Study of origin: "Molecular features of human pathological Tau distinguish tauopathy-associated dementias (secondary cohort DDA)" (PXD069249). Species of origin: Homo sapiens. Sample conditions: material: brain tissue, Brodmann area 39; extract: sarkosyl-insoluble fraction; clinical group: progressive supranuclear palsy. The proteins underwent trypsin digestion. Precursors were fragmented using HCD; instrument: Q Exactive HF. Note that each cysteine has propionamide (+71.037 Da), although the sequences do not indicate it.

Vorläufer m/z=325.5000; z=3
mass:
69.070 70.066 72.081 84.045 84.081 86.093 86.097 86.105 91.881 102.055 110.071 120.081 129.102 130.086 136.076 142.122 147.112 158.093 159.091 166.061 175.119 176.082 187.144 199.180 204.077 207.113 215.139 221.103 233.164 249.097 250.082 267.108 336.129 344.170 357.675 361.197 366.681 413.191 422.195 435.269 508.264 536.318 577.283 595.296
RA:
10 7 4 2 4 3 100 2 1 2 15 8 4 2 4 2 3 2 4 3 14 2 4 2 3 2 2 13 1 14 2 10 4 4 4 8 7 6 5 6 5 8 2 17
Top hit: IEHSFWR [99%]
Error: +1.2 ppm
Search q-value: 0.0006
Taxon: Homo sapiens
Measured neutral mass: 973.478 Da
Residues the ladder does not order: I1-E2
Fragment matches: [(175.12, "y1+"), (361.20, "y2+"), (508.26, "y3+"), (595.30, "y4+"), (366.68, "y5++"), (158.09, "y1-NH3+"), (344.17, "y2-NH3+"), (577.28, "y4-H2O+"), (357.68, "y5-H2O++"), (422.20, "y6-H2O++"), (215.14, "a2+"), (249.10, "int. EH-H2O"), (267.11, "int. EH"), (84.05, "E-H2O immonium"), (86.10, "L/I immonium"), (102.06, "E immonium"), (110.07, "H immonium"), (120.08, "F immonium"), (159.09, "W immonium")]